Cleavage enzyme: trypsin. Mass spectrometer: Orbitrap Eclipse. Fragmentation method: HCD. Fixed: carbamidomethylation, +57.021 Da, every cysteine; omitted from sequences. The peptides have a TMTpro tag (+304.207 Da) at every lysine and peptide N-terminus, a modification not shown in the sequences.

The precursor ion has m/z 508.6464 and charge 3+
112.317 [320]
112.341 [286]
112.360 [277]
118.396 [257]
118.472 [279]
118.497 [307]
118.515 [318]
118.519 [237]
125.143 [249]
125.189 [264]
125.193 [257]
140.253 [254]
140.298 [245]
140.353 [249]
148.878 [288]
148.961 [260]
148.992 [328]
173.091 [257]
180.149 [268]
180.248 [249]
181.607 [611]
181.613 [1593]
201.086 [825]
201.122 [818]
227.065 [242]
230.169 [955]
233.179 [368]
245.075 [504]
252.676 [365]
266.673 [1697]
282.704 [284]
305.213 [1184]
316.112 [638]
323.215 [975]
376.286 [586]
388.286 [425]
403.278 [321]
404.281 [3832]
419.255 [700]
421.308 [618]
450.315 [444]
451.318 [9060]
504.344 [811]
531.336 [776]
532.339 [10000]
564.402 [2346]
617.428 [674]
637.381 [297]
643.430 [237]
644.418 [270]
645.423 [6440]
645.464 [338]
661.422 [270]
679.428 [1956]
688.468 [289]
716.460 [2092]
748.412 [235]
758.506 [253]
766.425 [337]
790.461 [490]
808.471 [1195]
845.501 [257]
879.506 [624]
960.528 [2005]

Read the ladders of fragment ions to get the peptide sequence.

The precursor sits at m/z 508.6464 with charge 3+, so the neutral mass is 1522.917 Da.

Beginning at water plus a proton (19.018), read the y ions from the C-terminus:
y1 451.318: +432.300 = K(+304.21)
y2 564.402: +113.084 = L/I
y3 679.428: +115.026 = D
y4 808.471: +129.043 = E
y5 879.506: +71.035 = A
Spacing between the final y ion and MH+: 644.42 = an unresolved gap

b series, N-terminal residue first, counted from a proton (1.007):
b1 404.281: +403.274 = V with the terminal +304.21
b2 532.339: +128.058 = Q
b3 645.423: +113.084 = L/I
b4 716.460: +71.037 = A
b5 845.501: +129.041 = E
b6 960.528: +115.027 = D
How far from the last b ion to MH+ minus water? 545.39 = possibly K(+304.21) + L/I

The spectrum is assigned to VQLAEDLK, calculated mass 1522.922 Da. The steps do not tell L from I, so the letters chosen there are not shown by the ladders.

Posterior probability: 99%
Peak labels: 173.091 internal AE-28, 201.086 internal AE, 227.065 internal ED-18, 245.075 internal ED, 282.704 y2(2+), 305.213 cleaved tag, 316.112 internal AED, 376.286 a1, 404.281 b1, 451.318 y1, 504.344 a2, 532.339 b2, 564.402 y2, 617.428 a3, 645.423 b3, 661.422 y3-18, 679.428 y3, 688.468 a4, 716.460 b4, 790.461 y4-18, 808.471 y4, 845.501 b5, 879.506 y5, 960.528 b6